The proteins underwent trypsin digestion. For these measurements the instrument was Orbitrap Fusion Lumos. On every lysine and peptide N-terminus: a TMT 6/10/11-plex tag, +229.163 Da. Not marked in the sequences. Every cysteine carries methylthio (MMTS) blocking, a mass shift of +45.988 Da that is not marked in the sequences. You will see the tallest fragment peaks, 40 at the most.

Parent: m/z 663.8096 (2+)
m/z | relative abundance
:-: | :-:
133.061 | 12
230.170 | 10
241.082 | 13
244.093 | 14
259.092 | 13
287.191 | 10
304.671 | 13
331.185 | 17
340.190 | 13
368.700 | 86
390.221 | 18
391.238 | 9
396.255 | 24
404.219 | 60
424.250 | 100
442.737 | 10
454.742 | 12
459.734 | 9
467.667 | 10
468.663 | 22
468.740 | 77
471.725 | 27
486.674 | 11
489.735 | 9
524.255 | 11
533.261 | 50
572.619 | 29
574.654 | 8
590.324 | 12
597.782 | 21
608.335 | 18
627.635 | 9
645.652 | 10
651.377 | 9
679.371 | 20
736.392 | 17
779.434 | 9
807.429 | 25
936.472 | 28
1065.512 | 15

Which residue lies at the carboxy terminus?
G (glycine).

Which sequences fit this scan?
  GHPSAGAEEEGG	0.99

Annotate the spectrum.
133.061 → y2+
230.170 → cleaved tag
241.082 → int EE-H2O
244.093 → y3-H2O+
259.092 → int EE
287.191 → b1+
368.700 → b6++
396.255 → a2+
404.219 → b7++
424.250 → b2+
459.734 → b8-H2O++
468.740 → b8++
524.255 → b9-H2O++
533.261 → b9++
590.324 → b4-H2O+
597.782 → b10++
608.335 → b4+
651.377 → a5+
679.371 → b5+
736.392 → b6+
779.434 → a7+
807.429 → b7+
936.472 → b8+
1065.512 → b9+

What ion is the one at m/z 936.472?
mz=936.472; ion=b8+; description=the first 8 residues (GHPSAGAE), charge 1+

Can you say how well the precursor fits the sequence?
The theoretical value, m/z 663.8098, yields a relative error of -0.3 ppm.

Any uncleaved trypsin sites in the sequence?
No.